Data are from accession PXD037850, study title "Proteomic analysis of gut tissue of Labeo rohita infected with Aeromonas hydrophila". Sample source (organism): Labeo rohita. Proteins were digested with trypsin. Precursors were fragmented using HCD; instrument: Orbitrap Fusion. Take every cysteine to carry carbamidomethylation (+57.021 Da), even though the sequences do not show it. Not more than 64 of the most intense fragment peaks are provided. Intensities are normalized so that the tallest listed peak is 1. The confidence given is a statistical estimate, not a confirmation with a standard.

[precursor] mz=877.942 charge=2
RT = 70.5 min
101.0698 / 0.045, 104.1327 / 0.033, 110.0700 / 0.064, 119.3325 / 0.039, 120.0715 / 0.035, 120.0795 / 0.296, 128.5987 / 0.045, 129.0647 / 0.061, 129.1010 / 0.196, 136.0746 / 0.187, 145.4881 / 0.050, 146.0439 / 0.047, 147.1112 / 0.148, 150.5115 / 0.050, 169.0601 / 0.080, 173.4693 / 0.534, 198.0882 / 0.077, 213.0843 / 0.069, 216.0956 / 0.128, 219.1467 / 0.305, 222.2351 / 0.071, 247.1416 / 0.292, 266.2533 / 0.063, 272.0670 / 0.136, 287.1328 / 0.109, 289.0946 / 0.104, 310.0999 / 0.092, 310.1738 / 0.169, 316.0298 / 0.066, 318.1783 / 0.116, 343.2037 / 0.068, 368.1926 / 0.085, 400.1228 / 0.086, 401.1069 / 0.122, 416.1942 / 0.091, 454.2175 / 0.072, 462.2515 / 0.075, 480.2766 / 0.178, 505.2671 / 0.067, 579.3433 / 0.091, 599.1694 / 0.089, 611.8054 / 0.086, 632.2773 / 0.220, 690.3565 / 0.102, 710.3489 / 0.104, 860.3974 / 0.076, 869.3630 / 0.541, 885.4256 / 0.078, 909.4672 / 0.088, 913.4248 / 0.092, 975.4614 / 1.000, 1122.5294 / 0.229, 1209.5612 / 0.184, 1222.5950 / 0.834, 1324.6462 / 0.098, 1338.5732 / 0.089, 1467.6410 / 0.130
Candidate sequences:
  VFANTPDTACVVGLYK [fairly confident, 90%]
Modified residues: only the fixed ones; Molecular formula: C79H123N19O24S; Monoisotopic mass: 1753.8709 Da; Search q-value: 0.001; Precursor neutral mass: 1753.869 Da; Order not fixed by the main ion series: V1-F2, N4-T5, P6-V11, G13-L14
Ion assignments: 147.1112 y1; 310.1738 y2; 480.2766 y4; 579.3433 y5; 1222.5950 y11; 611.8054 y11²⁺; 247.1416 b2; 318.1783 b3; 129.1010 y1-H2O; 710.3489 y13-H2O²⁺; 219.1467 a2; 287.1328 int. ANT; 416.1942 int. CVVG; 120.0795 immonium F; 136.0746 immonium Y
Apparently also in the isolation window: QCEESFPFVCEAPR (2+), giving 289.0946 b2; 343.2037 y3; 632.2773 y5; 975.4614 y8; 1122.5294 y9; 1209.5612 y10; 1467.6410 y12